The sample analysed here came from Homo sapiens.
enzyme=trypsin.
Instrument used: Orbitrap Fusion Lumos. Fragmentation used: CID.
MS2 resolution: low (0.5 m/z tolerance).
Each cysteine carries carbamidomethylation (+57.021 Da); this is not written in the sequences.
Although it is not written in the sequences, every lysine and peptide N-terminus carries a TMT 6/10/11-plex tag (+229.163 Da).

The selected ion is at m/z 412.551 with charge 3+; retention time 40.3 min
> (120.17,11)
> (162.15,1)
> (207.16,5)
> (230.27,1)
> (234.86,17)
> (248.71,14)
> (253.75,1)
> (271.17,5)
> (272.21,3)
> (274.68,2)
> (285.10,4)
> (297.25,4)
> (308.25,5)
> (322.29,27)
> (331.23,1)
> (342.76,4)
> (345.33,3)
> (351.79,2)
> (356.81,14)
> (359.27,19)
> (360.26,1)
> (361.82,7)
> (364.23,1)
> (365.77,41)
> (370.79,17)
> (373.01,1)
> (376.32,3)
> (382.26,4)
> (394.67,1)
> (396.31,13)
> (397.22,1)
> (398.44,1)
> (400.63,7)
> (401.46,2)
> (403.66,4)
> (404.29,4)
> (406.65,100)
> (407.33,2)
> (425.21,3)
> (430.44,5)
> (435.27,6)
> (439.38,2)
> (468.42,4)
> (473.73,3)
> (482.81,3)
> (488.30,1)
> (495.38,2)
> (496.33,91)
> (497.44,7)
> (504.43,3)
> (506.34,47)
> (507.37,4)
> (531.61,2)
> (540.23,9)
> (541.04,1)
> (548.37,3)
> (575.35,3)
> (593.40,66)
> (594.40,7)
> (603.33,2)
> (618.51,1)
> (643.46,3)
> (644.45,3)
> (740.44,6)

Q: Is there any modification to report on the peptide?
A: No, none to report.

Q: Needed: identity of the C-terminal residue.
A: Arginine (R).

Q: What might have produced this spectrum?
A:
- EHFSFSPR 99%

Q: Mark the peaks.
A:
mz,ion
506.34,y4+
593.40,y5+ +S
297.25,y5++
740.44,y6+ +F
370.79,y6++
496.33,b2+ +EH
248.71,b2++
643.46,b3+ +F
322.29,b3++
365.77,b4++ +S
482.81,b6++ +FS
575.35,y5-H2O+
356.81,b4-H2O++
468.42,a2+
359.27,y3+ or b1+
406.65,precursor-H2O+++
120.17,imm F
497.44,b2+ 13C
507.37,y4+ 13C
594.40,y5+ 13C

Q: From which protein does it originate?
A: Bromodomain adjacent to zinc finger domain protein 2A (BAZ2A, Q9UIF9), residues 608 to 615.